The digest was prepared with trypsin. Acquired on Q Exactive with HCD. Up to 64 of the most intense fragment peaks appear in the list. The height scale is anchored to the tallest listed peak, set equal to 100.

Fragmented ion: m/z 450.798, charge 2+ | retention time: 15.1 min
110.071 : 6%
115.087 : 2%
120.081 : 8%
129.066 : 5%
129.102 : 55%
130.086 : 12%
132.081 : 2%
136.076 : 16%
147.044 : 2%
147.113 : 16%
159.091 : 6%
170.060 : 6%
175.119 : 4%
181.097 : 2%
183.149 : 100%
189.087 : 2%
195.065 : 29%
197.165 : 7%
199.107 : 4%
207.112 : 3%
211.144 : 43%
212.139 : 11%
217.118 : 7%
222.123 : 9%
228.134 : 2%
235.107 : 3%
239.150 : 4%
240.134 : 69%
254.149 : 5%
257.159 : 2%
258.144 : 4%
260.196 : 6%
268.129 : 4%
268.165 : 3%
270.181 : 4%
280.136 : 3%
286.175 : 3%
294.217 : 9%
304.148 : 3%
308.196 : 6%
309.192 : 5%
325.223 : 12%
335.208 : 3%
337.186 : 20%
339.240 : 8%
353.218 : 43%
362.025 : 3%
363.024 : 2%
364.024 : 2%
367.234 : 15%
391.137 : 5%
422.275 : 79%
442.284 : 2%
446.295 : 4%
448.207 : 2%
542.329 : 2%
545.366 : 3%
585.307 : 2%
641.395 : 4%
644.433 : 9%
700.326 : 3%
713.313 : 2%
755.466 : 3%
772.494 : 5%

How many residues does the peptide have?
8 amino acid residues.

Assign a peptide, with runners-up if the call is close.
- KQVVSVLK	very strong

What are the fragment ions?
y1-H2O = 129.10; y1-NH3 = 130.09; y1 = 147.11; b2-H2O = 239.15; b2-NH3 = 240.13; b2 = 257.16; y2 = 260.20; precursor-NH3++ = 442.28; y4 = 446.30; b5 = 542.33; y5 = 545.37; b6 = 641.40; y6 = 644.43; y7-NH3 = 755.47; y7 = 772.49

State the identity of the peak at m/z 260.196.
m/z 260.196: y2, the last 2 residues (LK), charge 1+.